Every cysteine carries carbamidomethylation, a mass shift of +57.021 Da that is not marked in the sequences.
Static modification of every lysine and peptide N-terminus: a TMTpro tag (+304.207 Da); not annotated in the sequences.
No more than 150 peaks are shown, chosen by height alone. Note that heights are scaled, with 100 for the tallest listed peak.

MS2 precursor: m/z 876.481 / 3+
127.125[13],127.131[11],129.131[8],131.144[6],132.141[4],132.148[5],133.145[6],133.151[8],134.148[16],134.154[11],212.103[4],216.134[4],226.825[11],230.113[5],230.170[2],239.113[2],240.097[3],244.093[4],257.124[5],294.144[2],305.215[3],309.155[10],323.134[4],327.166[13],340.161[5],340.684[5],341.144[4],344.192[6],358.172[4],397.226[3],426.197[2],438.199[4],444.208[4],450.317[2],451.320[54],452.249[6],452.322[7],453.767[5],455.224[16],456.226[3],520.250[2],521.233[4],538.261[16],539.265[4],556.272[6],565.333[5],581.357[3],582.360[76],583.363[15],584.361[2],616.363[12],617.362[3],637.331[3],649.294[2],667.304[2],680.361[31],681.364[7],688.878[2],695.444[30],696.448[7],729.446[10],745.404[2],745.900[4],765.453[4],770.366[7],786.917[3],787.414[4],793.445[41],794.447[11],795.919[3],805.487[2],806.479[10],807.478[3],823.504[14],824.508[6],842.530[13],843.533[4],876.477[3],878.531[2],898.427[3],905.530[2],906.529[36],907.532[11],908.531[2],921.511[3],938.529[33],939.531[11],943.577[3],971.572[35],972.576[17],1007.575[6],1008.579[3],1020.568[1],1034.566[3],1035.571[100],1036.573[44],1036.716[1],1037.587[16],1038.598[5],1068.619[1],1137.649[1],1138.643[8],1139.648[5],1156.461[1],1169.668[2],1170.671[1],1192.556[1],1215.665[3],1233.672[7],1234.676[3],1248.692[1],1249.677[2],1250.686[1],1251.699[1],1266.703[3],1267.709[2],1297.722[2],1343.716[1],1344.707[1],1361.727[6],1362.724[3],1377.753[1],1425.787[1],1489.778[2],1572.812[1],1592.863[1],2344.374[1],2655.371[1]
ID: M(ox)LDILEPTQQTVDQLMK
Confidence: 0.99
Modifications: oxidation on M1 | Chemical formula: C102[13C]14H197N23[15N]4O36S2 | Monoisotopic mass: 2626.4207 Da | Explained intensity: 85% | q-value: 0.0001 | Species: Bdellovibrio bacteriovorus | Neutral mass: 2626.421 Da | Stretches of unproven order: P7-T8, T11-V12
Identified fragments: reporter (127.125) | reporter (127.131) | reporter (129.131) | reporter (131.144) | reporter (132.141) | reporter (132.148) | reporter (133.145) | reporter (133.151) | reporter (134.148) | reporter (134.154) | internal-TQ-H2O (212.103) | internal-TQ (230.113) | internal-DQ (244.093) | internal-QQ (257.124) | cleaved tag (305.215) | internal-PTQ-H2O (309.155) | internal-PTQ (327.166) | internal-TQQ-H2O (340.161) | internal-TQQ (358.172) | internal-QTVD (444.208) | y1 (451.320) | b1 (452.249) | y1 iso1 (452.322) | internal-PTQQ (455.224) | internal-PTQQ iso1 (456.226) | internal-PTQQT (556.272) | b2 (565.333) | y2 (582.360) | y2 iso1 (583.363) | b3-CH4SO (616.363) | b3-CH4SO iso1 (617.362) | b3 (680.361) | b3 iso1 (681.364) | y9-H2O^2 (688.878) | y3 (695.444) | y3 iso1 (696.448) | b4-CH4SO (729.446) | a4 (765.453) | b4 (793.445) | b4 iso1 (794.447) | y4-H2O (805.487) | y4-NH3 (806.479) | y4-NH3 iso1 (807.478) | y4 (823.504) | y4 iso1 (824.508) | b5-CH4SO (842.530) | b5-CH4SO iso1 (843.533) | precursor^3 (876.477) | a5 (878.531) | b5 (906.529) | b5 iso1 (907.532) | b5 iso2 (908.531) | y5-NH3 (921.511) | y5 (938.529) | y5 iso1 (939.531) | b6-CH4SO (971.572) | b6-CH4SO iso1 (972.576) | a6 (1007.575) | a6 iso1 (1008.579) | y6-NH3 (1020.568) | b6 (1035.571) | b6 iso1 (1036.573) | b7-CH4SO (1068.619) | y7 (1138.643) | y7 iso1 (1139.648) | b8-CH4SO (1169.668) | b8-CH4SO iso1 (1170.671) | b8-H2O (1215.665) | b8 (1233.672) | b8 iso1 (1234.676) | y8-H2O (1248.692) | y8-NH3 (1249.677) | y8-NH3 iso1 (1250.686) | y8-NH3 iso2 (1251.699) | y8 (1266.703) | y8 iso1 (1267.709) | b9-H2O (1343.716) | b9 (1361.727) | b9 iso1 (1362.724) | b10-CH4SO (1425.787) | b10 (1489.778) | b11-H2O (1572.812) | y11 (1592.863)

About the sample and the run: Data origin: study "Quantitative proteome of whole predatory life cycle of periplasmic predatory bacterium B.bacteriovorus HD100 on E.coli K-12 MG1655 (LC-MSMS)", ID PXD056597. In terms of species, the sample is from Bdellovibrio bacteriovorus HD100. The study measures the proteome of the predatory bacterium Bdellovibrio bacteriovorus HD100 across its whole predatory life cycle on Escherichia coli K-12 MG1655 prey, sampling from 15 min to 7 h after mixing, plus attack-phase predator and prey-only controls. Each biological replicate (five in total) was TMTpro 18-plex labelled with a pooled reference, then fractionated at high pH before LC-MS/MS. Experimental condition: strain: HD100 and K-12 MG1655; material: cell pellet; genotype: wild type; medium: Ca/HEPES buffer. Proteins were digested with trypsin. The peptides were measured on Orbitrap Fusion Lumos.